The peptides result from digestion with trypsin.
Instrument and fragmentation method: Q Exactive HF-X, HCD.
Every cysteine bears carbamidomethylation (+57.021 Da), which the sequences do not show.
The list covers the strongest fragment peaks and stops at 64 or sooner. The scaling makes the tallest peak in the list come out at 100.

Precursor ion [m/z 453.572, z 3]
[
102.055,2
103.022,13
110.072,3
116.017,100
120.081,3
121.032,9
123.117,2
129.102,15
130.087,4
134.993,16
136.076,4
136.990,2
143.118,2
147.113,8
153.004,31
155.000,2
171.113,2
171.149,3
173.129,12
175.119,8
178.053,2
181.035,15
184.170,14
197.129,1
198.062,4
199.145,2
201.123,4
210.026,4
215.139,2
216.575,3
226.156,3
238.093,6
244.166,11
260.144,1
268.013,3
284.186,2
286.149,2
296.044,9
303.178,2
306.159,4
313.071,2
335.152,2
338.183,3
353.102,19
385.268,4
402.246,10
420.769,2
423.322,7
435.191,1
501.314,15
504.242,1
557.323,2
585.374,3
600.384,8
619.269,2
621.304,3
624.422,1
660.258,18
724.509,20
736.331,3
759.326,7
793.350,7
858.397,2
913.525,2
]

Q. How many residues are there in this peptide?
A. 12 residues in total.

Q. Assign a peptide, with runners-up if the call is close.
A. RDDGTDVVVVQR, 99%

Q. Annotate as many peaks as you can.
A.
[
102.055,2 [?]
103.022,13 [?]
110.072,3 [?]
116.017,100 [?]
120.081,3 [?]
121.032,9 [?]
123.117,2 [?]
129.102,15 [?]
130.087,4 [?]
134.993,16 [?]
136.076,4 [?]
136.990,2 [?]
143.118,2 [?]
147.113,8 [?]
153.004,31 [?]
155.000,2 [?]
171.113,2 [?]
171.149,3 [?]
173.129,12 [?]
175.119,8 [y1]
178.053,2 [?]
181.035,15 [?]
184.170,14 [?]
197.129,1 [?]
198.062,4 [?]
199.145,2 [?]
201.123,4 [?]
210.026,4 [?]
215.139,2 [?]
216.575,3 [?]
226.156,3 [?]
238.093,6 [?]
244.166,11 [?]
260.144,1 [?]
268.013,3 [?]
284.186,2 [?]
286.149,2 [y2-NH3]
296.044,9 [?]
303.178,2 [y2]
306.159,4 [?]
313.071,2 [?]
335.152,2 [?]
338.183,3 [?]
353.102,19 [?]
385.268,4 [?]
402.246,10 [y3]
420.769,2 [?]
423.322,7 [?]
435.191,1 [?]
501.314,15 [y4]
504.242,1 [?]
557.323,2 [?]
585.374,3 [?]
600.384,8 [y5]
619.269,2 [?]
621.304,3 [?]
624.422,1 [?]
660.258,18 [b6]
724.509,20 [?]
736.331,3 [?]
759.326,7 [b7]
793.350,7 [?]
858.397,2 [b8]
913.525,2 [?]
]

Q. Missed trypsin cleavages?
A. Missed after R1; count 1.

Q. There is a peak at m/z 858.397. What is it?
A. The peak at m/z 858.397 belongs to b8, i.e. the first 8 residues (RDDGTDVV), charge 1+.